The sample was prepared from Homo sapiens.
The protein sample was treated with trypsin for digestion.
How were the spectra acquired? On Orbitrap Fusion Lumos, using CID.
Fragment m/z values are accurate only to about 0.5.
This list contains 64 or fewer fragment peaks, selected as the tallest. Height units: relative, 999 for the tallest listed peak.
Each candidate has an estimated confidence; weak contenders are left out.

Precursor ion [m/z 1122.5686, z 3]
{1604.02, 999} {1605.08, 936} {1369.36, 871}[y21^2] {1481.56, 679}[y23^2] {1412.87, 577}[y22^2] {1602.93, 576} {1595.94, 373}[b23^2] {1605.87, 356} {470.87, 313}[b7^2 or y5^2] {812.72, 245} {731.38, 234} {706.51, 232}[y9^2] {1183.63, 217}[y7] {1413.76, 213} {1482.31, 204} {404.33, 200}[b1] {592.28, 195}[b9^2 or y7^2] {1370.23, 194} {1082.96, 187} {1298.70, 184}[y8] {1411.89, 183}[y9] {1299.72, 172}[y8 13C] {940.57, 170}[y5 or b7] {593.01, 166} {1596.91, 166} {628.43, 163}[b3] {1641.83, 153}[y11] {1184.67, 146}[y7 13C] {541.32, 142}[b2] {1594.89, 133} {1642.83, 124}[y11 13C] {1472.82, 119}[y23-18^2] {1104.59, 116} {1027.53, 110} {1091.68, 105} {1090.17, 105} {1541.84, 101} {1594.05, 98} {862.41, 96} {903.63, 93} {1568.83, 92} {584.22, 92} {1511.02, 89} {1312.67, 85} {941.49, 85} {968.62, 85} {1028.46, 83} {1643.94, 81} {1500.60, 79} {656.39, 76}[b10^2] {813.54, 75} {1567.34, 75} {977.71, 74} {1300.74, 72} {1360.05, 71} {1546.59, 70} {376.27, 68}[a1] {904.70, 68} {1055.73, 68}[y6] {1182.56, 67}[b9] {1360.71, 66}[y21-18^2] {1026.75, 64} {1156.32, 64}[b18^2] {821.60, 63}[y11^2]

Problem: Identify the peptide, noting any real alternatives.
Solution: [TMTpro]-VHSPSGALEEC[Trioxidation]YVTEIDQDK[TMTpro]YAVR (fairly confident)